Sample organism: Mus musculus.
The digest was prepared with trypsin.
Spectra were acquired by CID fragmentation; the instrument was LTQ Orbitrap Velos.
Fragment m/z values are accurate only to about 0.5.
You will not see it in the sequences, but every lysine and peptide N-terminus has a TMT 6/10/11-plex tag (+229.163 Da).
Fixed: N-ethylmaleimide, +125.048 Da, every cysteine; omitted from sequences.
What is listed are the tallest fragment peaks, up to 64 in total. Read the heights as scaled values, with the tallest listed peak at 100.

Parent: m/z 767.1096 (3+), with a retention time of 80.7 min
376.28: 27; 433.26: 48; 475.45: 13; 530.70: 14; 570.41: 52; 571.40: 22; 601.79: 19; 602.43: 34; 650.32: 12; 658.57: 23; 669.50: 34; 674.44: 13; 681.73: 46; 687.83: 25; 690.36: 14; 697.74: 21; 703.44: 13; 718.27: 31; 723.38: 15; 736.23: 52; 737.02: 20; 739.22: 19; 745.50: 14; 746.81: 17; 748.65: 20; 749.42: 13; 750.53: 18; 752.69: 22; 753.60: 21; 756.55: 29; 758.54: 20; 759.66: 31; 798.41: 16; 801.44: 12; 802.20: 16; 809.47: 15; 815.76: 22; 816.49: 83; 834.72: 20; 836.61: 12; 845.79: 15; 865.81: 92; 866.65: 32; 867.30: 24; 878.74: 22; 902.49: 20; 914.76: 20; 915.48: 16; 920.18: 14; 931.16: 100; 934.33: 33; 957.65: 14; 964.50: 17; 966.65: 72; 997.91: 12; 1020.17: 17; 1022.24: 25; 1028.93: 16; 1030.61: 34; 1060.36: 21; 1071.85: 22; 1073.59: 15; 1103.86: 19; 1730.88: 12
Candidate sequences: {"RPFGVAVMDISDIVHGK": "98%"}
Modifications: only the fixed ones
Molecular formula: C98[13C]8H173N25[15N]2O27S
Calculated mass: 2298.2924 Da
Share of listed intensity explained: 34%
Bonds covered: 8 of 16
Protein match: Dedicator of cytokinesis protein 5 (Dock5, B2RY04)
Position in protein: 320-336
Neutral mass: 2298.307 Da
Fragment ions: y1 (376.28) | y2 (433.26) | y3 (570.41) | y4 (669.50) | y16++ (957.65) | b9++ (601.79) | b10++ (658.57) | b12++ (759.66) | b14++ (865.81) | b15++ (934.33) | y7-H2O (966.65) | y12-H2O++ (748.65) | b12-H2O++ (750.53) | a3 (602.43) | a5 (758.54) | y3 isotope (571.40)